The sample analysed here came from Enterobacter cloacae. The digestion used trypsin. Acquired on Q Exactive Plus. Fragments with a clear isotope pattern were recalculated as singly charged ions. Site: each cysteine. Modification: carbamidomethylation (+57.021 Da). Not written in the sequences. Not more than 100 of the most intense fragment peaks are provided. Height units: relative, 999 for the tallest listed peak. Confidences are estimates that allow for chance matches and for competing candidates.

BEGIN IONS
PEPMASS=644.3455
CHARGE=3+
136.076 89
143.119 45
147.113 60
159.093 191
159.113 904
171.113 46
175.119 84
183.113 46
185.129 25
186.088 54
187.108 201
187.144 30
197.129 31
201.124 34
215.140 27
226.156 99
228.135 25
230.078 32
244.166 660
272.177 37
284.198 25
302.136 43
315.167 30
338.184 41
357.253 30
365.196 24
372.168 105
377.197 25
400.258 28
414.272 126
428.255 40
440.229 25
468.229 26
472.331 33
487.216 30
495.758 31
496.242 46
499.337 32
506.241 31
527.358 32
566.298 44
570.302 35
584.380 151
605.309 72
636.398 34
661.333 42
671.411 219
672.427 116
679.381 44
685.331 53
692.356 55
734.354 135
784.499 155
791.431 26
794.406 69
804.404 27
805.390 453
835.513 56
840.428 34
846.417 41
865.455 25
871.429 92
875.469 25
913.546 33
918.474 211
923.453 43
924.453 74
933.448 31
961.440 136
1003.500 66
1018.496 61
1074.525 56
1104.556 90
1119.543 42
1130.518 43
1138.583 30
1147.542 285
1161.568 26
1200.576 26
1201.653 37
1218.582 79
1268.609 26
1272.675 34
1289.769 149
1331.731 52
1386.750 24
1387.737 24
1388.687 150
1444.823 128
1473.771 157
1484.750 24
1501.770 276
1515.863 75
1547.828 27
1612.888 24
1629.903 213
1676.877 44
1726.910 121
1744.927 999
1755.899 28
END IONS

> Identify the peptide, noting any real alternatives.
SVDNALRDFELSGIGLPK
Estimated confidence: confident

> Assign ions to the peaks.
1744.927 y16+ | 159.113 a2+ | 244.166 y2+ | 1147.542 b10+ | 671.411 y7+ | 1629.903 y15+ | 187.108 b2+ | 784.499 y8+ | 584.380 y6+ | 1444.823 y13+ | 414.272 y4+ | 1726.910 y16-H2O+ | 226.156 y2-H2O+ | 871.429 b8+ | 1515.863 y14+ | 1018.496 b9+ | 147.113 y1+ | 186.088 NA internal | 1331.731 y12+ | 183.113 LS-H2O internal | 171.113 GI internal | 143.119 GI-CO internal | 1130.518 b10-NH3+ | 302.136 b3+ | 1119.543 a10+ | 201.124 LS internal | 913.546 y9+ | 527.358 y5+ | 230.078 DN internal | 487.216 b5+ | 357.253 y3+ | 315.167 SGIG internal | 228.135 GIG internal | 185.129 AL internal | 284.198 IGL internal | 1612.888 y15-NH3+

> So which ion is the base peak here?
The identity of the m/z 1744.927 peak is y16+: the last 16 residues (DNALRDFELSGIGLPK), charge 1+.

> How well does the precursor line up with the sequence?
Error -0.7 ppm vs. calculated m/z 644.3459.